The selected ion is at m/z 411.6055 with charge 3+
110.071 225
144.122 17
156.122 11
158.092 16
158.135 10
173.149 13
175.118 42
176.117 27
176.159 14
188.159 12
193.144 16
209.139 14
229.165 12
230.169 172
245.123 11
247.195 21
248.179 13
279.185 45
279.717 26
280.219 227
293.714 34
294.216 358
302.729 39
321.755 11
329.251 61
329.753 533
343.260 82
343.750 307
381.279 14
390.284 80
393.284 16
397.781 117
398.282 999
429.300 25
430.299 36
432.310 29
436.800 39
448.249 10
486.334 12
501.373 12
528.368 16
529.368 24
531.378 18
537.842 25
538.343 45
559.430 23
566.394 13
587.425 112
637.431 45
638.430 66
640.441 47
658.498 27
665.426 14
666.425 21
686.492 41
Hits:
  (tmt)-K(tmt)VVSVSR - very strong, 99%
Mods: a TMT 6/10/11-plex tag on the N-terminus and a TMT 6/10/11-plex tag on K1 | Chemical formula: C49[13C]8H103N13[15N]2O14 | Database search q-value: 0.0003 | Protein match: Guanine nucleotide-binding protein-like 1 (Gnl1, P36916) | Position in protein: 384-390 | Measured neutral mass: 1231.795 Da | Residues whose order the peaks leave open: none
Fragment annotation: y1-NH3 at 158.09, y1 at 175.12, whole tag at 230.17, y2-NH3 at 245.12, b1^2 at 294.22, b2^2 at 343.75, b3^2 at 393.28, b4^2 at 436.80, y4 at 448.25, b5^2 at 486.33, a1 at 559.43, b1 at 587.43, a2 at 658.50, b2 at 686.49

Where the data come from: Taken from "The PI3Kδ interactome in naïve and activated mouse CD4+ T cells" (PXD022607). The biological material was derived from Mus musculus. Experimental condition: material: CD4+ T cell blasts; extract: streptavidin affinity purification; mixed: p110δ-AviTag vs control pull-down, unstimulated vs TCR-stimulated. Proteolysis: trypsin. Instrument used: Q Exactive Plus. Fragmentation used: HCD.